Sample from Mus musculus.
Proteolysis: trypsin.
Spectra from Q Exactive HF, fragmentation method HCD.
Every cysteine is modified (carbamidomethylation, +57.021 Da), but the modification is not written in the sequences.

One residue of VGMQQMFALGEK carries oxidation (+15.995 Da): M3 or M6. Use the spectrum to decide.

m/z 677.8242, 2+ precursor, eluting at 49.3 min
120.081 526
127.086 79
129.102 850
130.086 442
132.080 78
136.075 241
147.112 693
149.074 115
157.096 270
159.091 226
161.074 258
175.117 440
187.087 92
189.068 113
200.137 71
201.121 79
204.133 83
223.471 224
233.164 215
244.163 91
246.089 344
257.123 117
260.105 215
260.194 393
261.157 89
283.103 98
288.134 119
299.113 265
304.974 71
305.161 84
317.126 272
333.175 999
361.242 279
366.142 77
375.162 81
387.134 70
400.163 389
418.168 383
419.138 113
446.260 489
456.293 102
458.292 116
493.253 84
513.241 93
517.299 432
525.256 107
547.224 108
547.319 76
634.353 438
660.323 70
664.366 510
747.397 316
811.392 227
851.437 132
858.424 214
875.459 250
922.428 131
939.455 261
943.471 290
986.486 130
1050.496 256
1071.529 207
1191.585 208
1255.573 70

M6, not M3, is consistent with b3 at 288.134, y7 at 811.392 and y8 at 939.455. M6 carries the modification: VGMQQM[Oxidation]FALGEK.

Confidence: 0.99
Identified fragments:
y1 +K 147.112
y3 +GE 333.175
y4 +L 446.260
y5 +A 517.299
y6 +F 664.366
y7 +M[Oxidation] 811.392
y8 +Q 939.455
y11 +GMQ 1255.573
b2 +VG 157.096
b3 +M 288.134
y1-NH3 130.086
y7-CH4SO 747.397
y8-CH4SO 875.459
y8-NH3 922.428
y9-NH3 1050.496
y9-H2O(2+) 525.256
y11-CH4SO 1191.585
a2 129.102
internal GM-CO 161.074
internal GM 189.068
internal QQ 257.123
internal MQ 260.105
internal GMQ 317.126
imm(F) 120.081